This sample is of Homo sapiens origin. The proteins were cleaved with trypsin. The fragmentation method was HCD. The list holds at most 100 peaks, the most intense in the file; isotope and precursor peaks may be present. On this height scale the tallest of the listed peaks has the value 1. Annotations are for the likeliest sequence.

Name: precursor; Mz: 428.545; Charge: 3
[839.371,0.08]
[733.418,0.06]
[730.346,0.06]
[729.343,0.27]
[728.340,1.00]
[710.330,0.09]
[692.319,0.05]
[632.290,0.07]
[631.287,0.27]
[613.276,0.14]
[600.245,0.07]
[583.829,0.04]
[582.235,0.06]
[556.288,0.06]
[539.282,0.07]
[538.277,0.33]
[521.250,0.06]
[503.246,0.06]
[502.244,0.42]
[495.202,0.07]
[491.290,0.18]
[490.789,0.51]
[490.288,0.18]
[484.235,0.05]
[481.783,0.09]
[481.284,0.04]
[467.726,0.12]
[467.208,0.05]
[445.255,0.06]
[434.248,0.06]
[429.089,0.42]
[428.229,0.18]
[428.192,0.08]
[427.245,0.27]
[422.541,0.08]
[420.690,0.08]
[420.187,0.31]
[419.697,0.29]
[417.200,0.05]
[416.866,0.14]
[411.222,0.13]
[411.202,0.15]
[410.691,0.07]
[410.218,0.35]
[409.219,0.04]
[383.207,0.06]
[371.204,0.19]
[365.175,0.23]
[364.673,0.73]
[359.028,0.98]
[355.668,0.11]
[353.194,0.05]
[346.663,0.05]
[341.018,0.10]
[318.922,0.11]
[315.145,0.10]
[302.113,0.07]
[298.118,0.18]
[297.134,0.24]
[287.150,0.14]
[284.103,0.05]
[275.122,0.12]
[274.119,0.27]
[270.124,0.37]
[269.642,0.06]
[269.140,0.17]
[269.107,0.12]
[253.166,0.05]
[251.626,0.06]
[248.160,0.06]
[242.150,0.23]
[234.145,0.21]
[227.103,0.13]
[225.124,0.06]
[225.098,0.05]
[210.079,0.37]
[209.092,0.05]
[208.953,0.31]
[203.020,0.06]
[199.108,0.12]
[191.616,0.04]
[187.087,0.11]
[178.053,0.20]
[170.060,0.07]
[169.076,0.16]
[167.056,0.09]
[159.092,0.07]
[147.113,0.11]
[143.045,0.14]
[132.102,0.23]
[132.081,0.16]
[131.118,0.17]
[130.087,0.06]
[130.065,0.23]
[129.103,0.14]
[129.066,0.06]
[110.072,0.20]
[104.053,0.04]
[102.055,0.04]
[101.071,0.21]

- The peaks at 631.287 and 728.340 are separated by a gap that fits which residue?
  Measured gap 97.053 versus residue mass 97.053: a match to proline (P).

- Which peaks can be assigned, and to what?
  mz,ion
147.113,y1 +K
234.145,y2 +S
371.204,y3 +H
502.244,y4 +M
251.626,y4++
631.287,y5 +E
728.340,y6 +P
364.673,y6++
315.145,b2 +QW
556.288,b4 +LQ
129.103,y1-H2O
130.087,y1-NH3
353.194,y3-H2O
484.235,y4-H2O
613.276,y5-H2O
710.330,y6-H2O
355.668,y6-H2O++
839.371,y7-NH3
419.697,y7-H2O++
420.187,y7-NH3++
297.134,b2-H2O
298.118,b2-NH3
410.218,b3-H2O
411.202,b3-NH3
538.277,b4-H2O
101.071,a1
287.150,a2
422.541,precursor-H2O+++
199.108,internal PE-CO
209.092,internal PE-H2O
225.098,internal HS
227.103,internal PE
242.150,internal LQ
269.107,internal MH
428.229,internal WLQ
495.202,internal PEMH
582.235,internal PEMHS
102.055,Imm-E
104.053,Imm-M
110.072,Imm-H
159.092,Imm-W
365.175,y6++ M+1
411.222,b3-H2O M+1
420.690,y7-NH3++ M+1
503.246,y4 M+1
539.282,b4-H2O M+1
632.290,y5 M+1
729.343,y6 M+1
730.346,y6 M+2

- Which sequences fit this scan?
  1) QWLQPEMHSK (99%)

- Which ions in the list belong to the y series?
  y1, y2, y3, y4, y5 and y6.